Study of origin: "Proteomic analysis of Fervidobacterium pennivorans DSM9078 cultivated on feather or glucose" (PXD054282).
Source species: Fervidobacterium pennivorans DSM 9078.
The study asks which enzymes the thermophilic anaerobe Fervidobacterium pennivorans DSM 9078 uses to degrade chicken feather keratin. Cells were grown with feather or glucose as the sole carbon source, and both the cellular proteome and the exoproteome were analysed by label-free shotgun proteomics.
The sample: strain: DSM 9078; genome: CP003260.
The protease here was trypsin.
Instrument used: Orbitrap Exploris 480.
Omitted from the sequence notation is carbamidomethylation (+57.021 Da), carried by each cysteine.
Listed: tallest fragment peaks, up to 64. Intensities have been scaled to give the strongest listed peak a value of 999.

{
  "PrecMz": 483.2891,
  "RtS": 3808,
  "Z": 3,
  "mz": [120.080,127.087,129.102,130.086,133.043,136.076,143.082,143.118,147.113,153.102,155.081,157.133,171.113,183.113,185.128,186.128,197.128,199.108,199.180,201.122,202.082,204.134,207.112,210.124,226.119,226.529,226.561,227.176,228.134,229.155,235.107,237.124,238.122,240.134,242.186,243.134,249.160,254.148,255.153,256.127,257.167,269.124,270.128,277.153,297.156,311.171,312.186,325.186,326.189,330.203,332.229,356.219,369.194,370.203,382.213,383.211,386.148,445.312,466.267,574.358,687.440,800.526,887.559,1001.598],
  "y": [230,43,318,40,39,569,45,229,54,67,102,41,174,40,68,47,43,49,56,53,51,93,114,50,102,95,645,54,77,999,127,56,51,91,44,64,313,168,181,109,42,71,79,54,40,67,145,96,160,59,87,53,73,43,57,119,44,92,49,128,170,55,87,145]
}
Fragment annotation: y1-H2O = 129.102 | y1-NH3 = 130.086 | Y immonium = 136.076 | y1 = 147.113 | y2 = 204.134 | a2 = 249.160 | b2 = 277.153 | y3 = 332.229 | LIE internal = 356.219 | y4 = 445.312 | y5 = 574.358 | y6 = 687.440 | y7 = 800.526 | y8 = 887.559 | y9 = 1001.598
Ranking:
1. IYAVNSLIELKGK - near certain, 99%
Elemental formula: C67H114N16O19
Calculated mass: 1446.8446 Da
Backbone bonds with an ion: 10 of 12
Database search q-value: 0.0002
From protein: Phospholipid-binding protein, PBP family (Ferpe_0486, H9UAT1)
Position in protein: 115-127
Organism: Fervidobacterium pennivorans